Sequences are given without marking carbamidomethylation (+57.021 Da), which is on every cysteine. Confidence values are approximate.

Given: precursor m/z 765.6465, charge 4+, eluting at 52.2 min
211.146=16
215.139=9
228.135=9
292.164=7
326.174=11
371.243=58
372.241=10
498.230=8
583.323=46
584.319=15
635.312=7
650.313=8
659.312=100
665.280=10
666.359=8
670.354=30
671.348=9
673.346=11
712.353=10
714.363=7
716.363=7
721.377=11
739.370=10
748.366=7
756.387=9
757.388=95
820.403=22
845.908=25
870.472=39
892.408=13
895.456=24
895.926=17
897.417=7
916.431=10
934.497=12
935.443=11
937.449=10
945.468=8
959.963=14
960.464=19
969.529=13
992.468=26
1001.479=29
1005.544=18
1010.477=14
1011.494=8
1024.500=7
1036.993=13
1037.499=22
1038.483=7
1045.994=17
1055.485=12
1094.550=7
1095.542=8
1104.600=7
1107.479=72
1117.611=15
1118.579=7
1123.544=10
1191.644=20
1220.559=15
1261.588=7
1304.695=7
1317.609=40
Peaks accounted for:
- y3 +PVR, 371.243
- y5 +PD, 583.323
- y5^2+, 292.164
- y6 +S, 670.354
- y7 +S, 757.388
- y8 +I, 870.472
- y9 +V, 969.529
- b7, 712.353
- b9 +NA, 897.417
- b16^2+, 845.908
- b17^2+ +V, 895.456
- b18^2+ +E, 959.963
- b19^2+ +T, 1010.477
- b20^2+ +A, 1045.994
- b21^2+ +V, 1095.542
- y7-H2O, 739.370
- b19-H2O^2+, 1001.479
- b20-H2O^2+, 1036.993
- b20-NH3^2+, 1037.499
- b18^2+ isotope, 960.464
Best match: IGPSEVENALM[Oxidation]EHPAVVETAVISSPDPVR
Confidence in the match: 0.90
Modifications: oxidation on M11; Calculated mass: 3058.5281 Da; Mass error: +9.4 ppm; Protein's organism: Homo sapiens; Measured neutral mass: 3058.557 Da
Probable co-eluting peptide: TIPIDGDFFSYTR (2+), giving b2 215.139, y6 820.403, y9 1107.479, y10 1220.559, y11 1317.609

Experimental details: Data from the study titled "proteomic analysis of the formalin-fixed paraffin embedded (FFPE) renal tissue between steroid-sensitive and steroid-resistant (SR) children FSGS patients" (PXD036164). The analysed material came from Homo sapiens. Sample details: material: kidney biopsy, formalin-fixed paraffin-embedded; clinical group: focal segmental glomerulosclerosis (children). Protein cleavage by trypsin. Fragment spectra were generated by HCD and measured on Q Exactive HF.